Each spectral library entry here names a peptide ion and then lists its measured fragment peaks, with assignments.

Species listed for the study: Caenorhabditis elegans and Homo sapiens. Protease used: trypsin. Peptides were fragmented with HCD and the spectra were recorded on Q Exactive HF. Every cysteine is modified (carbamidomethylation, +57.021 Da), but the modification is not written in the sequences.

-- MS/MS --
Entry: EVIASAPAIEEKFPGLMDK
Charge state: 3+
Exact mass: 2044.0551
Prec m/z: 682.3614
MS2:
141.102   103 internal AP-28
147.113   191 y1
157.134   143 internal IA-28
169.097   303 internal AP
173.128   228
175.120   90
183.113   280
185.128   153 internal IA
185.165   73
199.181   75
201.124   999 a2
211.108   114 b2-18
212.104   98
215.139   89 internal IE-28
229.118   452 b2
240.134   108 internal APA
243.133   97 internal IE
254.151   109
262.141   138 y2
282.181   111 internal PAI
296.196   85
324.192   215 b3-18
325.189   72
393.178   117 y3
411.223   86 internal PAIE
459.236   110
540.267   74 internal PAIEE
654.273   94
660.340   430 y6
737.886   548 y13(2+)
807.409   184 y7
815.430   97
816.917   85 y15(2+)
817.424   94 y15(2+) 13C
852.445   77 y16(2+)
921.487   78
935.504   101 y8
1064.543   126 y9
1193.588   200 y10
1474.743   102
Conf.: 99%